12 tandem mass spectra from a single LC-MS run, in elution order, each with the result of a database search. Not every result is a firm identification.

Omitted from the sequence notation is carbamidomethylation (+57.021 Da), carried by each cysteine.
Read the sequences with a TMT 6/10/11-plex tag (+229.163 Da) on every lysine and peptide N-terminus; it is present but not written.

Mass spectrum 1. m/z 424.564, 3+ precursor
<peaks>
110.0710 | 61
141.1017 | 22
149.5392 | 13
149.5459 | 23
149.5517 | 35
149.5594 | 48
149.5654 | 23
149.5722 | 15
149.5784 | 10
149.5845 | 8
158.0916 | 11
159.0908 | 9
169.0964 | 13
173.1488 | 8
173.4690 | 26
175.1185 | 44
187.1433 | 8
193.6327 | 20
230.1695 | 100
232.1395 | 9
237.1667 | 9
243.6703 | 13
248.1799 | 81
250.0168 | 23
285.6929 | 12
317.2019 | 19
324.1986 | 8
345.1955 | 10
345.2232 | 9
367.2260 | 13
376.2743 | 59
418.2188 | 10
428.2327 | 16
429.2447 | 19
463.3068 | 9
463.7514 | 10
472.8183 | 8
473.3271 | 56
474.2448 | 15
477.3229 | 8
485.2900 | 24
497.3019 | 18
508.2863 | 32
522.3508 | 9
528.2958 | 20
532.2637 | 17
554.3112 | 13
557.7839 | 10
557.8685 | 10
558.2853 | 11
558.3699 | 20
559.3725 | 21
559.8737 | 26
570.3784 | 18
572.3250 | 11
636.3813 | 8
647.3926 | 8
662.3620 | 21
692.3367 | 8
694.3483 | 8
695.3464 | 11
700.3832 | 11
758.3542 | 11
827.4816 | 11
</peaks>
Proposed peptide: RQPENWGR
Estimated probability: 0.90
Identified fragments: 158.0916 (y1-NH3), 159.0908 (immonium W), 175.1185 (y1), 230.1695 (cleaved tag), 232.1395 (y2), 418.2188 (y3), 497.3019 (b2-NH3), 532.2637 (y4), 758.3542 (y6)

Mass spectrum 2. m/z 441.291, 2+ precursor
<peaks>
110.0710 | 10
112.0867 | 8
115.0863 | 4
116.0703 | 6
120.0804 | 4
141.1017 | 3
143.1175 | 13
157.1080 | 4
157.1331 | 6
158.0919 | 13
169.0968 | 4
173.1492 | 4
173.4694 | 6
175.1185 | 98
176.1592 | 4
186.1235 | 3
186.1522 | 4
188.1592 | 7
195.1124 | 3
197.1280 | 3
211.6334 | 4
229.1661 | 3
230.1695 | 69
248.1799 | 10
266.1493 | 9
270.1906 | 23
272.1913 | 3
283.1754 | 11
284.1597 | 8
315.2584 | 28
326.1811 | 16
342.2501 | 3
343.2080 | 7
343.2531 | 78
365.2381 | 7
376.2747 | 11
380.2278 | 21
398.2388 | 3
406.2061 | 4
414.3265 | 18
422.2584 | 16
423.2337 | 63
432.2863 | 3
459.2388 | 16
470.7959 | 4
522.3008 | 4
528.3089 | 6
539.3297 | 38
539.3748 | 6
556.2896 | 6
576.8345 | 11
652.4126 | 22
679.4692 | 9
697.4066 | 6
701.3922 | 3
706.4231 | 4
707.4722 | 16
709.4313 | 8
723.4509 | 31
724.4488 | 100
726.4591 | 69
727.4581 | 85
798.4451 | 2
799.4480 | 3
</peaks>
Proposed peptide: unidentified

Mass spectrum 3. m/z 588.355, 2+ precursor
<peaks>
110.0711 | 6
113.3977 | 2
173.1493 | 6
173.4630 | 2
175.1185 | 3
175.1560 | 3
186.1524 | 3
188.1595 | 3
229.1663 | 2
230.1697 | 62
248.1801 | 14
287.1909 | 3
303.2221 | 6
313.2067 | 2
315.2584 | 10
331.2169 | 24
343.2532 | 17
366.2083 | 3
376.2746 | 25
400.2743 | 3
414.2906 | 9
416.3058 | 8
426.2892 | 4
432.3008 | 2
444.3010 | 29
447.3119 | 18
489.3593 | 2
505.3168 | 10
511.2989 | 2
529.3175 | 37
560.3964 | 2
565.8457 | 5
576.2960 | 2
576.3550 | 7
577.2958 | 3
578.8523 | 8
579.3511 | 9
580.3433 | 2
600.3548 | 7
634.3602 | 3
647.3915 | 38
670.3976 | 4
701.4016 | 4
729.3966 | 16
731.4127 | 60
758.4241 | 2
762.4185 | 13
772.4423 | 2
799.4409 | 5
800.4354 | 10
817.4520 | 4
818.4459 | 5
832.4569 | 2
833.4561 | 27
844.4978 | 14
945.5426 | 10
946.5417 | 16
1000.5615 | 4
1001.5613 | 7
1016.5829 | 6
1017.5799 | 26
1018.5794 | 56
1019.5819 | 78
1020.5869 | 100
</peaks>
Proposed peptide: LADAEAK
Estimated probability: 0.95
Identified fragments: 230.1697 (cleaved tag), 315.2584 (a1), 343.2532 (b1), 376.2746 (y1), 414.2906 (b2), 447.3119 (y2), 529.3175 (b3), 576.3550 (y3), 579.3511 (precursor-H2O 2+), 600.3548 (b4), 647.3915 (y4), 701.4016 (a5), 729.3966 (b5), 762.4185 (y5), 772.4423 (a6), 800.4354 (b6), 833.4561 (y6)

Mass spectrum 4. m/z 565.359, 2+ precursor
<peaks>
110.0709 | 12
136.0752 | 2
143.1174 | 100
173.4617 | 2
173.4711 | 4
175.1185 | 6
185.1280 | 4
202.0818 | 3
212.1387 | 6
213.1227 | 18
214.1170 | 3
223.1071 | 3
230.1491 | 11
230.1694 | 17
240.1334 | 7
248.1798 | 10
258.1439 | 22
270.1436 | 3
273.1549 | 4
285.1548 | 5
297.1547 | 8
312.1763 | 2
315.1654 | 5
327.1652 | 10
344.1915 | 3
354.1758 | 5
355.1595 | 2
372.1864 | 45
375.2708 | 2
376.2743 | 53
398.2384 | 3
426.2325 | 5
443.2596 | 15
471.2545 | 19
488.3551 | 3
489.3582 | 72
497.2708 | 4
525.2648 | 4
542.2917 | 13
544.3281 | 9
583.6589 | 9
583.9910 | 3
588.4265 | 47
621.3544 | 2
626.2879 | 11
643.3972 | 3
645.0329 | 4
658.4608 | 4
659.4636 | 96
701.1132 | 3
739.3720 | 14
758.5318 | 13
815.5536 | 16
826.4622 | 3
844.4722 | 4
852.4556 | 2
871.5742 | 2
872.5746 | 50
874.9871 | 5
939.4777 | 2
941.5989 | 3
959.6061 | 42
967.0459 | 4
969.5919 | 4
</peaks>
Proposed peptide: no reliable match

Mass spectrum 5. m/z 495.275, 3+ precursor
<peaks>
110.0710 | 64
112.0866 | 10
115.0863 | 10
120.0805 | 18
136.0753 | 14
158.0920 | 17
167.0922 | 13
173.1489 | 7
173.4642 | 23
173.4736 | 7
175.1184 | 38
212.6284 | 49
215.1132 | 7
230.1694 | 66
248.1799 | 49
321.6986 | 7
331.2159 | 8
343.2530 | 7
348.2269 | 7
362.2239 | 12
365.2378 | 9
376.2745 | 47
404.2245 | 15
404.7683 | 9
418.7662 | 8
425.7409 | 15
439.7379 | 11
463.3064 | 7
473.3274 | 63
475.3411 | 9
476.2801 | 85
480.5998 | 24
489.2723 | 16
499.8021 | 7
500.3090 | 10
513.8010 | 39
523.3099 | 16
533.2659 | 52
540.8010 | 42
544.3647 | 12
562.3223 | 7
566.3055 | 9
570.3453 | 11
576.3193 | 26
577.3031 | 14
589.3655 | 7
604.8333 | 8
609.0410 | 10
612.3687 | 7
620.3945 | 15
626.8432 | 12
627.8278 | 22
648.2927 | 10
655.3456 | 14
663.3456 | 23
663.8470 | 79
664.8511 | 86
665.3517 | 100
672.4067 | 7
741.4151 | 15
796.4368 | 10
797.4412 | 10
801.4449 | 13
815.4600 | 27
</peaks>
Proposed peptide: none found

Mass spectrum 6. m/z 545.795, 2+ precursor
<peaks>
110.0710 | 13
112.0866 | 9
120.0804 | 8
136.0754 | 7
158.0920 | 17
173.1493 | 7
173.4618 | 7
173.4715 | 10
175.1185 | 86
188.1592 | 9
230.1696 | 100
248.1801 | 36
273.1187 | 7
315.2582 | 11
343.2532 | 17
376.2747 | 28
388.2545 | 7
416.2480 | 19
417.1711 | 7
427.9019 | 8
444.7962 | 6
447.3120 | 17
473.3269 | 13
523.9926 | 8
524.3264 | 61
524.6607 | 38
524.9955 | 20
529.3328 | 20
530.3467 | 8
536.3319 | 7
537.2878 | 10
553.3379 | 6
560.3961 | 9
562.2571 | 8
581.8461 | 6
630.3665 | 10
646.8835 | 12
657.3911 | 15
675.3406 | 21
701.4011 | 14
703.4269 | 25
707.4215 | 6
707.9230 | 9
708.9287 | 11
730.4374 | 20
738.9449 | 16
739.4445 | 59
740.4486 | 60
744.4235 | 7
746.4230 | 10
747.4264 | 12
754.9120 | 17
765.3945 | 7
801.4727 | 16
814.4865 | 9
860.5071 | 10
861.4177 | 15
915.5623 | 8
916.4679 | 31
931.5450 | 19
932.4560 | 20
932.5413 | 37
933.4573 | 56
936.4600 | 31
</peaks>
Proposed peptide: WLQSGDR
Estimated probability: 0.70
Next best: something unlisted (0.30)
Identified fragments: 112.0866 (immonium R-NH3), 158.0920 (y1-NH3), 175.1185 (y1), 230.1696 (cleaved tag), 273.1187 (y2-NH3), 388.2545 (a1), 416.2480 (b1), 417.1711 (y4-NH3), 529.3328 (b2), 562.2571 (y5), 657.3911 (b3), 675.3406 (y6), 744.4235 (b4), 916.4679 (b6)

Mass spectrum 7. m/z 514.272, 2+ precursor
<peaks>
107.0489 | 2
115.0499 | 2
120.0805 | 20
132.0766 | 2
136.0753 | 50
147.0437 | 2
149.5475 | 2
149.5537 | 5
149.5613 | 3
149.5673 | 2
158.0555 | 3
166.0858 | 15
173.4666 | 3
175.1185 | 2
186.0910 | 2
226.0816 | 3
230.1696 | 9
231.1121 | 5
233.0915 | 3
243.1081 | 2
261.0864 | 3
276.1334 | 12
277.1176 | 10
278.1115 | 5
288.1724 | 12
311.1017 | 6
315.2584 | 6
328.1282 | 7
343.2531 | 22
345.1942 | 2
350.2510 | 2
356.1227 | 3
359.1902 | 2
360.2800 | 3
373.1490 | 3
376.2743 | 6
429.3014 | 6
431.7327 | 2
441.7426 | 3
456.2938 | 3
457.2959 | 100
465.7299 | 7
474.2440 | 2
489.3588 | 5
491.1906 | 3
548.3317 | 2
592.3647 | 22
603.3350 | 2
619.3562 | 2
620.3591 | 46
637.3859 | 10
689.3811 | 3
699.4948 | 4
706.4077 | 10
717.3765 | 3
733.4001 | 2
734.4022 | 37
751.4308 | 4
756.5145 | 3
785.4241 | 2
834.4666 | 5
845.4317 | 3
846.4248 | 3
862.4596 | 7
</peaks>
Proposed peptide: unknown

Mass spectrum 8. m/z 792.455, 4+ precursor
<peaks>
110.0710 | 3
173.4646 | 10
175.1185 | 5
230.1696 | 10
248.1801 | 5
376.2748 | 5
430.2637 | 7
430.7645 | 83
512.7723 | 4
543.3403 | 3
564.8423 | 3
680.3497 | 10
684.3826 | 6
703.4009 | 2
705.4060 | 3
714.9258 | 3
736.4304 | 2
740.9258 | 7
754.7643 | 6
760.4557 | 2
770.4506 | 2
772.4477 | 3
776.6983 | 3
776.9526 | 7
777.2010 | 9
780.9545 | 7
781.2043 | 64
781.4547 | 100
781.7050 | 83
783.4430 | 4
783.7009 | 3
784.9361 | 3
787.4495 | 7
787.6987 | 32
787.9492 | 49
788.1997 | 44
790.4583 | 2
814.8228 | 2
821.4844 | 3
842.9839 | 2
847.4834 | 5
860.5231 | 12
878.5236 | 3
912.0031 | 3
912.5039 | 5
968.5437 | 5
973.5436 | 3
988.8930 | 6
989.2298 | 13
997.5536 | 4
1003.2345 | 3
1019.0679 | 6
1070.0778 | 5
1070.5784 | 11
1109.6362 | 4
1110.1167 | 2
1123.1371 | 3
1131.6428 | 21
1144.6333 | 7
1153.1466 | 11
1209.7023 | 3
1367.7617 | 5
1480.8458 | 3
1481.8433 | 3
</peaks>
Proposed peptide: none found

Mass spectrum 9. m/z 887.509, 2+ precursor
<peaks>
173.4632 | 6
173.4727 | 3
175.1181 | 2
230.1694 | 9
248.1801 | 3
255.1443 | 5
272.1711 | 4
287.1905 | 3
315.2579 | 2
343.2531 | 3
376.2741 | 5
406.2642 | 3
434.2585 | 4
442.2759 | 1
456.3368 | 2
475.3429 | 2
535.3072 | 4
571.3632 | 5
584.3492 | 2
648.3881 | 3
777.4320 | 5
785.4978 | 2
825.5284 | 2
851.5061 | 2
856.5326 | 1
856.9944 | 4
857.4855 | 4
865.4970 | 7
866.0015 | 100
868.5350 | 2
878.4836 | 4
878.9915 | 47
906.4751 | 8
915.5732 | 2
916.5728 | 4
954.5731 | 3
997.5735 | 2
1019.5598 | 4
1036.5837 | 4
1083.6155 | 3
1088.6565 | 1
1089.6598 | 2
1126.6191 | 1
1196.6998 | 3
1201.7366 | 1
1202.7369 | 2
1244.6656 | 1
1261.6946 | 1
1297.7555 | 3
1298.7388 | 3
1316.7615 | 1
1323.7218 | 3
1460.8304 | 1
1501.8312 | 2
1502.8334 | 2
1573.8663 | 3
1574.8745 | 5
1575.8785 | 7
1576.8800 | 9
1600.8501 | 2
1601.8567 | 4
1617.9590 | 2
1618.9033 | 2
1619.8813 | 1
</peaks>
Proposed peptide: not identified

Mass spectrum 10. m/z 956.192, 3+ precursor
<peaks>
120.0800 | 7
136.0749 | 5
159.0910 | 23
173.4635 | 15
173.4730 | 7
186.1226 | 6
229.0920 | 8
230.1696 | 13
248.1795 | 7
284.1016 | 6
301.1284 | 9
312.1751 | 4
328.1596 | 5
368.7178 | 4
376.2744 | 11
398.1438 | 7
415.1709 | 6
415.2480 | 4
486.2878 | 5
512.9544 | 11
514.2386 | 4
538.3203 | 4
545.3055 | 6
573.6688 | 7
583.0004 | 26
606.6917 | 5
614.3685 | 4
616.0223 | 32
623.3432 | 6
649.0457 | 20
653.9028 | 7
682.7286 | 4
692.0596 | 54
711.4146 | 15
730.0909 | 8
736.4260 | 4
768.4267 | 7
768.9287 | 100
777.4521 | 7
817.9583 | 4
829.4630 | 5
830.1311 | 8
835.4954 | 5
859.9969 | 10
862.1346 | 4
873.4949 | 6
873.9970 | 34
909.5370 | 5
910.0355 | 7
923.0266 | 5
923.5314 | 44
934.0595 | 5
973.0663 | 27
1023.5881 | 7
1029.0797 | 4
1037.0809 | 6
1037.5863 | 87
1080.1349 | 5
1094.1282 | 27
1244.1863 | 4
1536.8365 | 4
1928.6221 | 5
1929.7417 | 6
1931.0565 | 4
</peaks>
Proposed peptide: unidentified

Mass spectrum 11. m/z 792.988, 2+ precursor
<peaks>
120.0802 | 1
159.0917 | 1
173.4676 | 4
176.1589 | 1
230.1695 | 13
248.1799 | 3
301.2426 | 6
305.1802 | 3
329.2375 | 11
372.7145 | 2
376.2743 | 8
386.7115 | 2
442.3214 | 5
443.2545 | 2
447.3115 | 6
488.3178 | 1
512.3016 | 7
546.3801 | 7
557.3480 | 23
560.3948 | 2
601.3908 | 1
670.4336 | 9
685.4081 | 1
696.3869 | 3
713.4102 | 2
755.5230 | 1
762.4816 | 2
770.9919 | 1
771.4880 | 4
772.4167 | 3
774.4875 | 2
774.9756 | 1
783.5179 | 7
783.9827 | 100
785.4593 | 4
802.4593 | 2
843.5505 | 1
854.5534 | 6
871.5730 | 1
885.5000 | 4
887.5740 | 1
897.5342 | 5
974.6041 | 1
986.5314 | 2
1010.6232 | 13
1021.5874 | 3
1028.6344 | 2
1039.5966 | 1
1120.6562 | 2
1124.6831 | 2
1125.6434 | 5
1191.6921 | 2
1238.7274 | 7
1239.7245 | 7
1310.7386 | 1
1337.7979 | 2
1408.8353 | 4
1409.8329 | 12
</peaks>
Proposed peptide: no peptide assigned
Part of the spectrum fits: APNPYLLAADNPQALISLLR, charge 3, m/z 793.79; its peaks: 488.3178 (y4), 512.3016 (b3), 772.4167 (b5), 885.5000 (b6), 1124.6831 (y10), 1310.7386 (y12)

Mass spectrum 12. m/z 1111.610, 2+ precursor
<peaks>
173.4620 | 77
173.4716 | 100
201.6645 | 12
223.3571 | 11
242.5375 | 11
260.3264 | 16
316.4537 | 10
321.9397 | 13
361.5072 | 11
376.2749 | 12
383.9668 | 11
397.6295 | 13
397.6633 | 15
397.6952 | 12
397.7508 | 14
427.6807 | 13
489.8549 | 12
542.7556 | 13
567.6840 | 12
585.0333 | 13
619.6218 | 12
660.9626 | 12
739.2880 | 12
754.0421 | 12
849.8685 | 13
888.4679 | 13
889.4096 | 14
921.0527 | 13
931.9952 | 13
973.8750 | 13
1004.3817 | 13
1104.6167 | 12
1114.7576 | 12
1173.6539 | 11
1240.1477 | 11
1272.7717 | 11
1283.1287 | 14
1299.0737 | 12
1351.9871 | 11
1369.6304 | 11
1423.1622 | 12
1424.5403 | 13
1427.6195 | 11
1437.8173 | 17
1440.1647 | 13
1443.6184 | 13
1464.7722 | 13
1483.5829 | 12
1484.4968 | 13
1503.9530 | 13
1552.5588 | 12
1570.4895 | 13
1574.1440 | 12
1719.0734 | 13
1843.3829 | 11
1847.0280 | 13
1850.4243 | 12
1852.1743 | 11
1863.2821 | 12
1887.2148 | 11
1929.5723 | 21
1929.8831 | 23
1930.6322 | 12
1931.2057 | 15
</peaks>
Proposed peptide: no confident match

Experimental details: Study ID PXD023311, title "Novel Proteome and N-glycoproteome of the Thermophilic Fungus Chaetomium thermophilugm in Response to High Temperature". In terms of species, the sample is from Thermochaetoides thermophila. The protease used was trypsin. MS instrument: Q Exactive Plus | fragmentation: HCD.